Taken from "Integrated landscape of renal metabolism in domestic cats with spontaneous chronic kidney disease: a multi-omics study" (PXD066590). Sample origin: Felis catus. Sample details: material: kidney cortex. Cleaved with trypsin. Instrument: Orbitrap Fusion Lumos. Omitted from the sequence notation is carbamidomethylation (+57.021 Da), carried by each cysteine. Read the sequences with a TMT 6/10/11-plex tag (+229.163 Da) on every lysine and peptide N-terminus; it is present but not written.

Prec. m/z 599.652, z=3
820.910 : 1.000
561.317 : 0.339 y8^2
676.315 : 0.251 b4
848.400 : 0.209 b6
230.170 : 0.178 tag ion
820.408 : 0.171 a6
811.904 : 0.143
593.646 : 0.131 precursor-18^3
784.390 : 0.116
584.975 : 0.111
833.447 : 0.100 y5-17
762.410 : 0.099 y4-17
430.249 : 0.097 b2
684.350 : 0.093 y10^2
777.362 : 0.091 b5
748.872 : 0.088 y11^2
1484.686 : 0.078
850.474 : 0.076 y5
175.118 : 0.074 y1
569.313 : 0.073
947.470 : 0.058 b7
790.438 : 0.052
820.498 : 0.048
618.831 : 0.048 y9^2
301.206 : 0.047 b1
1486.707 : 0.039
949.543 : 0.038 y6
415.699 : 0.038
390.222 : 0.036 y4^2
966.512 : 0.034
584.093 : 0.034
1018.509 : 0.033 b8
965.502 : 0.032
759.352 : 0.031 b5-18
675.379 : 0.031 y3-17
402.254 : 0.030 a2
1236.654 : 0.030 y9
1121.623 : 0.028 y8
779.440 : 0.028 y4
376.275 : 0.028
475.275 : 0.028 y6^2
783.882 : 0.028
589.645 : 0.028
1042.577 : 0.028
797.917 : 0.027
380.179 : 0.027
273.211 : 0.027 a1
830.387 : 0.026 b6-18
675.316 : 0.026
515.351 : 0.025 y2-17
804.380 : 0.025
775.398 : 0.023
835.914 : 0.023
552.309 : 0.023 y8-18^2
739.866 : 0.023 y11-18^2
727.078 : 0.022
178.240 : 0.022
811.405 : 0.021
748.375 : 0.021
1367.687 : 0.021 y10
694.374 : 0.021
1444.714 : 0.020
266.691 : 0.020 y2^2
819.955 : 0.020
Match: AEMDTAVASCKR (prob. 99%)
Calculated monoisotopic mass: 1795.9326 Da
Explained intensity: 54%
Backbone bonds with an ion: 10 of 11
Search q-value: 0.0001
From protein: methylmalonate-semialdehyde dehydrogenase (CoA acylating) (ALDH6A1, A0ABI8AAA9)
Taxon: Felis catus
Observed mass: 1795.934 Da